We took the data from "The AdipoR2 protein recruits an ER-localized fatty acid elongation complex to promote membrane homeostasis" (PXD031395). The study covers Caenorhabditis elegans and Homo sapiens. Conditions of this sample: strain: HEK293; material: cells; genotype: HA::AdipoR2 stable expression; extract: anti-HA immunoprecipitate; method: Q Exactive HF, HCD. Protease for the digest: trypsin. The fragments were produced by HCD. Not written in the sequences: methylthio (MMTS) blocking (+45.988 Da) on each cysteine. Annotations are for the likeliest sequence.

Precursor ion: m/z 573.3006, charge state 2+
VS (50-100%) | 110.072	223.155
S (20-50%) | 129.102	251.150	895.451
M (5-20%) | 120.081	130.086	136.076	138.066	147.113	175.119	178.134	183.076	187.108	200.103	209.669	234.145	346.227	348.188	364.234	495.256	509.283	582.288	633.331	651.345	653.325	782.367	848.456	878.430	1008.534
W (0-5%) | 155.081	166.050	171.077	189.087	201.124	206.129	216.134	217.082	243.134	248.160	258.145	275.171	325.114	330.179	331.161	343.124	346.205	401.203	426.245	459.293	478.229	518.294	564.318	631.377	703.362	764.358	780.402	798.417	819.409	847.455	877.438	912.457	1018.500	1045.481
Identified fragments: Imm-F (120.08); y1-18 (129.10); y1-17 (130.09); y1 (147.11); y2-18 (216.13); y2 (234.15); b3-18 (330.18); b3 (348.19); b4 (495.26); y5 (564.32); b5 (582.29); y6-18 (633.33); y6 (651.35); y7-18 (780.40); y7 (798.42); b8 (912.46)
First choice: SFLFSSRSSK
How sure: 98%
Mods: none
Chemical formula: C51H80N14O16
Matched intensity: 22%
Order not shown by the fragments: S1-L3, S6-S8